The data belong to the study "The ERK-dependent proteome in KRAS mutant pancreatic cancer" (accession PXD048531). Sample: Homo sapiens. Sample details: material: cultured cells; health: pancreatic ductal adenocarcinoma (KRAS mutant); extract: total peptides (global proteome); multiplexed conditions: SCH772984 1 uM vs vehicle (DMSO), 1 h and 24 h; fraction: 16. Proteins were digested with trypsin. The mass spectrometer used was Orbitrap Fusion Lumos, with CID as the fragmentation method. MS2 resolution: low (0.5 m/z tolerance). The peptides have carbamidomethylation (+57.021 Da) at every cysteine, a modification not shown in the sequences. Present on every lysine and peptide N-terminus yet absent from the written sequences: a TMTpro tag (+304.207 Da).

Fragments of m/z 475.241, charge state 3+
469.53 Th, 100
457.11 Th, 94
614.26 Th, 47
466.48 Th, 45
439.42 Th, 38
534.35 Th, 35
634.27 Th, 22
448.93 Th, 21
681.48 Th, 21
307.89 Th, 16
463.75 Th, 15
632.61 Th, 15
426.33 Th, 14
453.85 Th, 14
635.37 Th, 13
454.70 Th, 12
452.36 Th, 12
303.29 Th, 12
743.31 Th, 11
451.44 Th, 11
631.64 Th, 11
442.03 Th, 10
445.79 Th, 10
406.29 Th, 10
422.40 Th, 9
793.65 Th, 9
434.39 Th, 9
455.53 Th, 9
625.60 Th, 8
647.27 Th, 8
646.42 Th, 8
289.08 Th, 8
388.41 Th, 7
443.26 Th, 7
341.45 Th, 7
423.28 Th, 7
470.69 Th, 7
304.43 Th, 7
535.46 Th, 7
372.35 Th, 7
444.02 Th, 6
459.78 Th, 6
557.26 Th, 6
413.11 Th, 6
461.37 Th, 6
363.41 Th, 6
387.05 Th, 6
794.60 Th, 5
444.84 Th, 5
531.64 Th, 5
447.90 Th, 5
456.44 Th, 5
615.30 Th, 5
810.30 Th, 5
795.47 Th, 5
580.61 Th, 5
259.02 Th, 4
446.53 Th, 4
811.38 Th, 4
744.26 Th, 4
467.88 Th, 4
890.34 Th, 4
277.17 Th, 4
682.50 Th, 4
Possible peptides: {"TQFEGMNHR": "very strong, 99%"}
Mods: only the fixed ones | Chemical formula: C54[13C]7H95N17[15N]2O18S | Share of listed intensity explained: 37% | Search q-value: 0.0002 | Measured neutral mass: 1422.701 Da | Order not shown by the fragments: N7-H8
Assignments:
mz,ion
307.89,y5^2+
372.35,y6^2+
406.29,b1
426.33,y3
434.39,b5^2+
445.79,y7^2+
469.53,prec-H2O^3+
534.35,b2
535.46,b2 M+1
557.26,y4
614.26,y5
615.30,y5 M+1
625.60,b8^2+
681.48,b3
682.50,b3 M+1
743.31,y6
744.26,y6 M+1
890.34,y7